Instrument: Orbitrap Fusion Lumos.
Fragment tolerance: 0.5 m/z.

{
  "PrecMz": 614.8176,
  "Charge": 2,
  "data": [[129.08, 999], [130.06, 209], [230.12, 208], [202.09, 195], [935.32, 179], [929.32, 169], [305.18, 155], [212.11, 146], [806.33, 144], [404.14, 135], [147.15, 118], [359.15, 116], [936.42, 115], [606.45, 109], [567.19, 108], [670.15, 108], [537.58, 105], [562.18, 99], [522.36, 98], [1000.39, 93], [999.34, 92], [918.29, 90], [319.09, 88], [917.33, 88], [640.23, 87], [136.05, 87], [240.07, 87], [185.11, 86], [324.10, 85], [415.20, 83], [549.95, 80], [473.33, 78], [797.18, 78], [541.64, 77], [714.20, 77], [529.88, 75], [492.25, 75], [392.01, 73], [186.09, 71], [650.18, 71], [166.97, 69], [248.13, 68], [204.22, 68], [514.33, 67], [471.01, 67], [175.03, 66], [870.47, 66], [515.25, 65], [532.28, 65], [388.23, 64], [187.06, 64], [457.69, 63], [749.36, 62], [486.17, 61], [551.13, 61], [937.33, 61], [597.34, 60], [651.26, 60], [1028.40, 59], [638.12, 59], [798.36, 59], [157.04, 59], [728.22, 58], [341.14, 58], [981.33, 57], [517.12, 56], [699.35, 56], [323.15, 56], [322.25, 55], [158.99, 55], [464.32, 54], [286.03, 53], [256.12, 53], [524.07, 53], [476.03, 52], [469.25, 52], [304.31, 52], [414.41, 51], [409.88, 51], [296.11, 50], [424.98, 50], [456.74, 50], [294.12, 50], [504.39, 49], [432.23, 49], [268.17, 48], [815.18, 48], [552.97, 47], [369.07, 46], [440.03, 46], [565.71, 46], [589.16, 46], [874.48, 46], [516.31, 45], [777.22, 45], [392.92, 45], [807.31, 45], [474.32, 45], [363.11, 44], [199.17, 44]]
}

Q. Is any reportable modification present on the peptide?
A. Yes; oxidation on M6.

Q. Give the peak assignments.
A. y_1-H2O 129.08, Y immonium 136.05, y_1 147.15, a_2 202.09, b_2-H2O 212.11, b_2 230.12, y_2 248.13, y_3 305.18, b_3-H2O 341.14, b_3 359.15, a_4 388.23, y_4 404.14, y_5 567.19, y_8 870.47, y_9 999.34

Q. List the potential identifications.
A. TKEGVM[+15.9949]YVGTK 0.99

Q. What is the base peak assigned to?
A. It is y_1-H2O at m/z 129.08: the last residue (K), charge 1+ after loss of water.